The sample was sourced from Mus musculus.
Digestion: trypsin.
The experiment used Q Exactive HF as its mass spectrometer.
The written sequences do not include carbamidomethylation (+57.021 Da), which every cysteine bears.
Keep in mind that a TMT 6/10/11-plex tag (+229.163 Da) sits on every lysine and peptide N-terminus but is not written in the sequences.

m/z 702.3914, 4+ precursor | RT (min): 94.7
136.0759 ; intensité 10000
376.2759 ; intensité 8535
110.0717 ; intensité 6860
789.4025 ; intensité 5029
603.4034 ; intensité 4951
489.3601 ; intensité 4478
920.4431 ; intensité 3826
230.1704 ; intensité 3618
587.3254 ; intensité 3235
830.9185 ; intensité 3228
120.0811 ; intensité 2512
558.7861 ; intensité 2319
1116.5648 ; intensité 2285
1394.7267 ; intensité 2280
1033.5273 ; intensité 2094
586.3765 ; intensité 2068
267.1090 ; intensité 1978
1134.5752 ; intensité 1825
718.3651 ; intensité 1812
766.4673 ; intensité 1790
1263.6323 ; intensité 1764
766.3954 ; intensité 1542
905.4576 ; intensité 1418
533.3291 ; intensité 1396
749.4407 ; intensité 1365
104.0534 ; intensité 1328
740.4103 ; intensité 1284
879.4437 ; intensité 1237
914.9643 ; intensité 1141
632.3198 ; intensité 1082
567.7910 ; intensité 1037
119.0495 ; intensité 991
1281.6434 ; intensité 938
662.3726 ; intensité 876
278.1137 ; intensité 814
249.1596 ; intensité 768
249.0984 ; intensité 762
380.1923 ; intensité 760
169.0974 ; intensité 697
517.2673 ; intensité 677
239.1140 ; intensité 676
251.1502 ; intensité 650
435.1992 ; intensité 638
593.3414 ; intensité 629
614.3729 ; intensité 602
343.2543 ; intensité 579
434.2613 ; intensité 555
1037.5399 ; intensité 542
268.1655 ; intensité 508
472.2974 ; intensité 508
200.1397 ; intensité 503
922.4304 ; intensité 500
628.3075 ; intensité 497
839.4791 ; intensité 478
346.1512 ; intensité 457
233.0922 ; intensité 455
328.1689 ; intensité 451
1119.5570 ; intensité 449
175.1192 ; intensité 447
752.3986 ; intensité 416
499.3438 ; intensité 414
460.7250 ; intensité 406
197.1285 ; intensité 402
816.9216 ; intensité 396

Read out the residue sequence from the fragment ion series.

In neutral form, the 4+ precursor at m/z 702.3914 has a mass of 2805.536 Da.

The y-ion series, read from the C-terminus, with a start of 19.018 (water plus a proton):
y1 376.2759: +357.2581 = K(+229.16)
y2 489.3601: +113.0842 = L/I
y3 603.4034: +114.0433 = N
y4 766.4673: +163.0639 = Y
MH+ minus the last y ion: 2040.08 = an unassigned stretch

b ladder as read from the N-terminus, with a proton (1.007) as the base:
b1 343.2543: +342.2470 = L/I with the terminal +229.16
b2 472.2974: +129.0431 = E
b3 587.3254: +115.0280 = D
b4 718.3651: +131.0397 = M
b5 789.4025: +71.0374 = A
b6 920.4431: +131.0406 = M
b7 1033.5273: +113.0842 = L/I
b8 1134.5752: +101.0479 = T
b9 1281.6434: +147.0682 = F
b10 1394.7267: +113.0833 = L/I

Between the cleavages of b 1394.7267 and y 766.4673, by the precursor mass: 646.36 = an unassigned stretch

Reading, N- to C-terminus: LEDMAMLTFL{646.36}YNLK (unresolved stretches are given as masses). Leu and Ile weigh the same, so both are written L.

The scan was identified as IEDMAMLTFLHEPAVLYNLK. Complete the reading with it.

The gap of 646.36 is HEPAVL, calculated 646.344.
Peptide mass: 2805.521 Da (calculated).

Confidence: 0.99
Peak annotations: {"M immonium": 104.0534, "H immonium": 110.0717, "F immonium": 120.0811, "Y immonium": 136.0759, "internal-PA": 169.0974, "cleaved tag": 230.1704, "internal-HE-CO": 239.1140, "internal-HE-H2O": 249.0984, "internal-LH": 251.1502, "internal-HE": 267.1090, "internal-PAV": 268.1655, "internal-YN": 278.1137, "b1": 343.2543, "y1": 376.2759, "internal-LHE": 380.1923, "internal-HEPA": 435.1992, "b2": 472.2974, "y2": 489.3601, "y3-NH3": 586.3765, "b3": 587.3254, "y3": 603.4034, "b4": 718.3651, "y4-NH3": 749.4407, "b11^2+": 766.3954, "y4": 766.4673, "b5": 789.4025, "b12^2+": 830.9185, "b13^2+": 879.4437, "b14^2+": 914.9643, "b6": 920.4431, "b7": 1033.5273, "b8-H2O": 1116.5648, "b8": 1134.5752, "b9-H2O": 1263.6323, "b9": 1281.6434, "b10": 1394.7267}
Probably co-isolated: FGVEQDVDM[+15.9949]VFASFIR, 3+, precursor 702.36. Ions: y1 175.1192, b2 434.2613, b3 533.3291, y5 593.3414, b4 662.3726, y6 740.4103, y7 839.4791, b6 905.4576, b8 1119.5570